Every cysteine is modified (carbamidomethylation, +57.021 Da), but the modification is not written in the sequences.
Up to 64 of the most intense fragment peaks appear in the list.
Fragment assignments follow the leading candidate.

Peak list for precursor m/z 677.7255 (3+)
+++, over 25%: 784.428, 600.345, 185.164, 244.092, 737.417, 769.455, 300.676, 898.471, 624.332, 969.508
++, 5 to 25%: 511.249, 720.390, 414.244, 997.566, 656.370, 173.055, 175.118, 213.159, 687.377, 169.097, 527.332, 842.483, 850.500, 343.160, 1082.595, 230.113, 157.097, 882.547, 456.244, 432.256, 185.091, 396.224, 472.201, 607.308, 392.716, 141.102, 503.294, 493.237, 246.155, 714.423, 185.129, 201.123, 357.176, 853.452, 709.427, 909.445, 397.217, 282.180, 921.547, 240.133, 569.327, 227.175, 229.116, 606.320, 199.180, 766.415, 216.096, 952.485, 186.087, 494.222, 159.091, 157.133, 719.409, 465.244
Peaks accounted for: y1 at 175.118, y4 at 432.256, y5 at 503.294, y6 at 600.345, y6^2+ at 300.676, y7 at 687.377, y8 at 784.428, y8^2+ at 392.716, y9 at 898.471, y10 at 969.508, y11 at 1082.595, b2 at 213.159, y4-18 at 414.244, y8-18 at 766.415, y10-17 at 952.485, a2 at 185.164, internal PA-28 at 141.102, internal PS-28 at 157.097, internal AL-28 at 157.133, internal PA at 169.097, internal PS at 185.091, internal AL at 185.129, internal AN at 186.087, internal LL-28 at 199.180, internal DL-28 at 201.123, internal LL at 227.175, internal DL at 229.116, internal PAA at 240.133, internal PAL at 282.180, internal LND at 343.160, internal PALN at 396.224, internal LNDL at 456.244, internal PALND at 511.249, internal PALNDL at 624.332
Leading candidate: LVPALNDLLIANPSPAAVSR, almost certain
Elemental formula: C91H155N25O27
Theoretical neutral mass: 2030.1524 Da
Matched intensity: 62%
Bonds covered: 10 of 19
Species: Phaeodactylum tricornutum
Observed mass: 2030.155 Da
Order not fixed by the main ion series: L1-V2, P3-L9, A17-S19

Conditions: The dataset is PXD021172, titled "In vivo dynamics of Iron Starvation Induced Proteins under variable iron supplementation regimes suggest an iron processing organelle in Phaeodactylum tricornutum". The sample was taken from Phaeodactylum tricornutum. Sample details: material: cells. Peptides were generated by digestion with trypsin. The instrument was Q Exactive Plus.